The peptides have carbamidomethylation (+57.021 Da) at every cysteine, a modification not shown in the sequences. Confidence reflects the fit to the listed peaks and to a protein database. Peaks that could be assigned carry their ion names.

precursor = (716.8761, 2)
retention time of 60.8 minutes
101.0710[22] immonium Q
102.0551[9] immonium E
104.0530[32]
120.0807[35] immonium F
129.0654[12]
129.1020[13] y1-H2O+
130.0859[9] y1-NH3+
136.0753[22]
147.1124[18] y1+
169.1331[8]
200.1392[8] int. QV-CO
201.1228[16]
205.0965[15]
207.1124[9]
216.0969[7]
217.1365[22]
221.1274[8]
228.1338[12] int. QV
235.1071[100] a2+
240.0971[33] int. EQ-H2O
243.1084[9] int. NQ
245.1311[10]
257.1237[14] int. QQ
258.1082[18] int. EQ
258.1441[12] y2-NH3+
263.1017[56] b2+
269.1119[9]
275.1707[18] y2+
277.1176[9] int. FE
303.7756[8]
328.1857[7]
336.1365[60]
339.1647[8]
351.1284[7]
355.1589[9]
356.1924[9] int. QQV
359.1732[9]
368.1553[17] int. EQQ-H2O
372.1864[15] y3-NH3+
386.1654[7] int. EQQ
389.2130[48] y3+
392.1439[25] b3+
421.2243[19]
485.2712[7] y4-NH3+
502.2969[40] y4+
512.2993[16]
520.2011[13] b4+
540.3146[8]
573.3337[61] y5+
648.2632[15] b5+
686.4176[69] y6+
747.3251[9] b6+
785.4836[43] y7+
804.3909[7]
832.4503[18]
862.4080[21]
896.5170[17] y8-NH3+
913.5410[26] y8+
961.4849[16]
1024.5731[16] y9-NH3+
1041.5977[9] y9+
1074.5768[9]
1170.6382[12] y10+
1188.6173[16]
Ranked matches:
1. DFEQQVLALNQK (prob. 99%)
Modifications: none
Formula: C63H101N17O21
Calculated mass: 1431.7358 Da
Precursor error: +1.3 ppm
Bond coverage: 10 of 11
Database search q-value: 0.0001
Observed mass: 1431.738 Da

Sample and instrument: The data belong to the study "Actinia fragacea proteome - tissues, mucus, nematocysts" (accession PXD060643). The material is from Actinia fragacea. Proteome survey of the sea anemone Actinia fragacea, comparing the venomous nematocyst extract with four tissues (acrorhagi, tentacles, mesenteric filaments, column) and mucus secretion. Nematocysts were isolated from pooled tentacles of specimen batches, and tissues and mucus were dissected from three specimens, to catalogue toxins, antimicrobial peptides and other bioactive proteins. Experimental condition: material: nematocysts; extract: SDT buffer protein extract, trypsin digest. Proteins were digested with trypsin. Measurements were performed with Q Exactive HF as the instrument.